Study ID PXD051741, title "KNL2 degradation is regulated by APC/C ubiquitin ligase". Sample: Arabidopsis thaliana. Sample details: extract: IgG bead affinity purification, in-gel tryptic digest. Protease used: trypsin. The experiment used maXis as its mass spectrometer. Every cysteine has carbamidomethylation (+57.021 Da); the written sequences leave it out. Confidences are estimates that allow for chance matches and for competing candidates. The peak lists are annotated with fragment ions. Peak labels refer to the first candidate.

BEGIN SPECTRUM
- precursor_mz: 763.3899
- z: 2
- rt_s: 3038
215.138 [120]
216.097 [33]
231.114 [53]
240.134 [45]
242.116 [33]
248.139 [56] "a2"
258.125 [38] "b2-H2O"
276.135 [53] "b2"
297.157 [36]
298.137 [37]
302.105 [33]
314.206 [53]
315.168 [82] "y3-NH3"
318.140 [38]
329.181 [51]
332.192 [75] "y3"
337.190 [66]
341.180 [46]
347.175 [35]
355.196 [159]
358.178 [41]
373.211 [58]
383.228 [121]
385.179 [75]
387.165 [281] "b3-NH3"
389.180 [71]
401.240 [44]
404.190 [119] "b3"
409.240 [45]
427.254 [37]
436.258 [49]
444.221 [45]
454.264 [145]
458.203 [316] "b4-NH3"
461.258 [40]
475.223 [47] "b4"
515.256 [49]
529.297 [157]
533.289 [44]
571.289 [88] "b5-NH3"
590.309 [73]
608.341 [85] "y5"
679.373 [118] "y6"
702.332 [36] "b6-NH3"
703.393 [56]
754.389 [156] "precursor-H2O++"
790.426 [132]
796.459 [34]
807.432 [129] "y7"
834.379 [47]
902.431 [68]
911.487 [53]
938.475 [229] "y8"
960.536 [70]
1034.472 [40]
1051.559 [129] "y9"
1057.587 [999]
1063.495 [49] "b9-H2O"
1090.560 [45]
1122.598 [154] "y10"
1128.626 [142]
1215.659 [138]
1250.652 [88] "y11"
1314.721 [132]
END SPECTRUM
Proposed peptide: QFQALMQAYINAK [90%]
Mods: none; Chemical formula: C69H108N18O19S; Precursor mass error: -7.0 ppm; Share of listed intensity explained: 37%; Cleavages seen: 8 of 12; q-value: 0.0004; Neutral mass: 1524.765 Da; Residues whose order the peaks leave open: Q1-F2, Y9-I10, N11-K13